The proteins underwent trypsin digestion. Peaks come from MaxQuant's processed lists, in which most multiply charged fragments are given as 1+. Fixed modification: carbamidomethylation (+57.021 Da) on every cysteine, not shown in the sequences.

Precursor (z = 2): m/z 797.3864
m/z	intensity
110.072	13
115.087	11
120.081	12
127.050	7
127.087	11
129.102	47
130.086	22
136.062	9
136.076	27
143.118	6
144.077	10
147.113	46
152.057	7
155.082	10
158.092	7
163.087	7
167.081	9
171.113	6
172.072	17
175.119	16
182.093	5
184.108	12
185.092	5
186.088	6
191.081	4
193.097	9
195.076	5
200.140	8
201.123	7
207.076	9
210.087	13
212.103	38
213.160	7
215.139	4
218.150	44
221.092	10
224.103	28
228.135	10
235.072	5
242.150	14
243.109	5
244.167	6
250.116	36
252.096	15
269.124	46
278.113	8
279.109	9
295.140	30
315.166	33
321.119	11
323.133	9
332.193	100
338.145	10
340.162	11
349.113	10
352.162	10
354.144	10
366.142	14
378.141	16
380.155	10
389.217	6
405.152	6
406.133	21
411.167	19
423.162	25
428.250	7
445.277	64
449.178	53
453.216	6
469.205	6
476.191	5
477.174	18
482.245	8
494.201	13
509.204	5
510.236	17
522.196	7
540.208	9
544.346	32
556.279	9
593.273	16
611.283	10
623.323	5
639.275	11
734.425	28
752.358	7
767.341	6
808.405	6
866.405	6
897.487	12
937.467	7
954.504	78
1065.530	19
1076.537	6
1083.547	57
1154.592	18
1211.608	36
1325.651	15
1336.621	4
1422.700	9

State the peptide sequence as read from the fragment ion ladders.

A precursor at m/z 797.3864 with charge 2+ means a neutral mass of 1592.758 Da.

y series, read from the C-terminus, starting from water plus a proton (19.018):
y1 147.113: +128.095 = K
y2 218.150: +71.037 = A
y3 332.193: +114.043 = N
y4 445.277: +113.084 = L/I
y5 544.346: +99.069 = V
y6 734.425: +190.079 = W(+3.99)
y7 897.487: +163.062 = Y
y8 954.504: +57.017 = G
y9 1083.547: +129.043 = E
y10 1154.592: +71.045 = A
y11 1211.608: +57.016 = G
y12 1325.651: +114.043 = N
y13 1422.700: +97.049 = P
The last y ion falls 171.07 short of MH+, which corresponds to a gap (could be G + N, in either order)

Reading from the N-terminal end, the b series starts at a proton (1.007):
b2 172.072: +171.065 = a gap (could be G + N, in either order)
b3 269.124: +97.052 = P

So far the sequence reads [171.065]PNGAEGYW(kyn)VLNAK, with masses in place of the unread parts. Any L could be I.

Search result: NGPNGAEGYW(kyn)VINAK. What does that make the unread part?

- NG: calculated 171.064, observed 171.065
The whole peptide comes to 1592.758 Da, against 1592.758 measured.

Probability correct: 90%
What each peak is:
- y3, 332.19
- y8, 954.50
- y4, 445.28
- y9, 1083.55
- y1-H2O, 129.10
- y1, 147.11
- b3, 269.12
- y2, 218.15
- PN internal, 212.10
- y11, 1211.61
- y3-NH3, 315.17
- y5, 544.35
- y6, 734.43
- imm. Y, 136.08
- b5-NH3, 423.16
- y1-NH3, 130.09
- y9-H2O, 1065.53
- GYW(kyn) internal, 411.17
- y10, 1154.59
- GYW(kyn)V internal, 510.24
- b2, 172.07
- b3-NH3, 252.10
- y12, 1325.65
- b4-NH3, 366.14
- b6-NH3, 494.20
- PN-CO internal, 184.11
- y7, 897.49
- GP-CO internal, 127.09
- PNGA internal, 340.16
- GY internal, 221.09
- a2, 144.08
- GP internal, 155.08
- YW(kyn) internal, 354.14
- IN internal, 228.14
- y13, 1422.70
- EGYW(kyn) internal, 540.21
- GY-CO internal, 193.10
- y2-H2O, 200.14
- y4-NH3, 428.25
- y2-NH3, 201.12
- NA-CO internal, 158.09
- VI internal, 213.16
- PNGAE internal, 469.21
- YW(kyn)V internal, 453.22
- NA internal, 186.09
- NGA internal, 243.11